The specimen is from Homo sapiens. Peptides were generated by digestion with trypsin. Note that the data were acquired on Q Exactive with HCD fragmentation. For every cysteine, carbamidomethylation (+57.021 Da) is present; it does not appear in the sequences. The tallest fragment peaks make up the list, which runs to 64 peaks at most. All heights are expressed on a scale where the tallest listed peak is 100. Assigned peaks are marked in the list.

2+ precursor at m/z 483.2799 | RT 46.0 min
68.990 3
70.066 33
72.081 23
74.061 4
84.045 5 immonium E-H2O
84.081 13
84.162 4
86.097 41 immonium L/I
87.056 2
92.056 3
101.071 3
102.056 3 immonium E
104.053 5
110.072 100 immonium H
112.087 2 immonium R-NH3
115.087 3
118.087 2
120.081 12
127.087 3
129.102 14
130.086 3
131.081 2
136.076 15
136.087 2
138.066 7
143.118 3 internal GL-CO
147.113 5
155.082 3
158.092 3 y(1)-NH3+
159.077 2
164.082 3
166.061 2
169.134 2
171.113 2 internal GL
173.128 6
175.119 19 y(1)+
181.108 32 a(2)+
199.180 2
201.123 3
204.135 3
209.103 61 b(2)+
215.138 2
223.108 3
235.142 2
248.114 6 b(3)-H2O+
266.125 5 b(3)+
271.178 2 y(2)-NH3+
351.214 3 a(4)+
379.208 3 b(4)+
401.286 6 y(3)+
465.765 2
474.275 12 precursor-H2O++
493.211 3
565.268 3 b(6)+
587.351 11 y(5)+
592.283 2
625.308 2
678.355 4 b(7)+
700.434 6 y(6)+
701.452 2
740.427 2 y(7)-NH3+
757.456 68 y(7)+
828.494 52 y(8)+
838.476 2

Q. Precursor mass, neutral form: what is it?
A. 964.545 Da, calculated as (m/z − 1.00728) × 2.

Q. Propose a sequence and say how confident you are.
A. HAGLGELLR
Confidence in the match: confident

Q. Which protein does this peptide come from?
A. Serpin H1 (SERPINH1, P50454), residues 108 to 116.

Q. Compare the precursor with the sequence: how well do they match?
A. That is an error of -0.2 ppm, since the calculated m/z is 483.2800.

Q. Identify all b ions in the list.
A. b2, b3, b4, b6 and b7.

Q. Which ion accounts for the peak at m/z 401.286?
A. The peak at m/z 401.286 is assigned to y(3)+, which represents the last 3 residues (LLR), charge 1+.